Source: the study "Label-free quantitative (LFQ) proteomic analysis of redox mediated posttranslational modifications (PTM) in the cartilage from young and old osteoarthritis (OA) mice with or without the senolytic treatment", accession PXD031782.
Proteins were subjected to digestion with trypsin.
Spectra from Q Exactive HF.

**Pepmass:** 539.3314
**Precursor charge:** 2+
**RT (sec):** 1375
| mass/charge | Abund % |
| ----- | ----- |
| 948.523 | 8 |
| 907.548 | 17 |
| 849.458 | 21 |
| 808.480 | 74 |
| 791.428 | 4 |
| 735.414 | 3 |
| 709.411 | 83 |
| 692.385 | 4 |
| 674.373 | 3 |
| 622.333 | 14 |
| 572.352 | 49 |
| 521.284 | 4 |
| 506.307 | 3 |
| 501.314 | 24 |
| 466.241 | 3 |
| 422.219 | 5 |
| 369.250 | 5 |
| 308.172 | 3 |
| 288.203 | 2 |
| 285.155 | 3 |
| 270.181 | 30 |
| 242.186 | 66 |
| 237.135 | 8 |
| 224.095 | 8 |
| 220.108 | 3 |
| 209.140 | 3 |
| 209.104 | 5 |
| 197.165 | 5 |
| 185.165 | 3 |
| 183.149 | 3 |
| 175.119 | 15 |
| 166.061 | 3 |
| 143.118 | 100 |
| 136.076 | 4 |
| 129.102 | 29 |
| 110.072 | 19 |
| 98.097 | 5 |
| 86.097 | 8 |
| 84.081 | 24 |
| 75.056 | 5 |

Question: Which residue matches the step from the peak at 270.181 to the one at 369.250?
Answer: The match is valine (V): gap 99.069, residue mass 99.068.

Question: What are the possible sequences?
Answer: [+57.0215]-IVVHAGGVIR - good

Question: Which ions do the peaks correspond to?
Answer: 143.118 is a1, 709.411 is y7, 808.480 is y8, 242.186 is a2, 572.352 is y6, 270.181 is b2, 501.314 is y5, 110.072 is H immonium, 907.548 is y9, 175.119 is y1, 86.097 is L/I immonium, 237.135 is int VH, 209.104 is int HA, 369.250 is b3, 692.385 is y7-NH3, 285.155 is int AGGV, 308.172 is int VHA, 209.140 is int VH-CO, 506.307 is b4, 288.203 is y2

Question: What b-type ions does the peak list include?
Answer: b2, b3 and b4.

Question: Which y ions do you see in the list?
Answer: y1, y2, y5, y6, y7, y8 and y9.